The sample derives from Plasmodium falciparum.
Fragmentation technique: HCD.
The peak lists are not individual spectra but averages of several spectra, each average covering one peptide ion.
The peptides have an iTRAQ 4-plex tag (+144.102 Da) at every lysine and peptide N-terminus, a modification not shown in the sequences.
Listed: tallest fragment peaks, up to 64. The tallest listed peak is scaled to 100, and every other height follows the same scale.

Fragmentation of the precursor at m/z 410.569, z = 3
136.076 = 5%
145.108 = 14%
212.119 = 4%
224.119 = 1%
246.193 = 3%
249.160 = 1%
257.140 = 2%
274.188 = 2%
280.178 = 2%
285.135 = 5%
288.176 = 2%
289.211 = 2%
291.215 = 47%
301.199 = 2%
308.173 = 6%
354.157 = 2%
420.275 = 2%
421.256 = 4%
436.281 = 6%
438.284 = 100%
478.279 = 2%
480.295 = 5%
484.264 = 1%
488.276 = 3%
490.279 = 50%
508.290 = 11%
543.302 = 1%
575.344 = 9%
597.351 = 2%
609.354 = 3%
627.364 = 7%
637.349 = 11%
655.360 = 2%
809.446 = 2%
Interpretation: YLSFHFK
Assignment confidence: 99%
Elemental formula: C56[13C]6H88N12[15N]2O12 | Explained intensity: 90% | Cleavages seen: 6 of 6 | Stretches of unproven order: none
Peak assignments:
y1: 291.215
y2: 438.284
y3: 575.344
y3++: 288.176
y5: 809.446
b1: 308.173
b2: 421.256
b3: 508.290
b4: 655.360
y1-NH3: 274.188
y2-H2O: 420.275
b3-H2O: 490.279
b4-H2O: 637.349
a1: 280.178
a3: 480.295
a4: 627.364
int FH-CO: 257.140
int FH: 285.135
imm Y: 136.076
tag ion: 145.108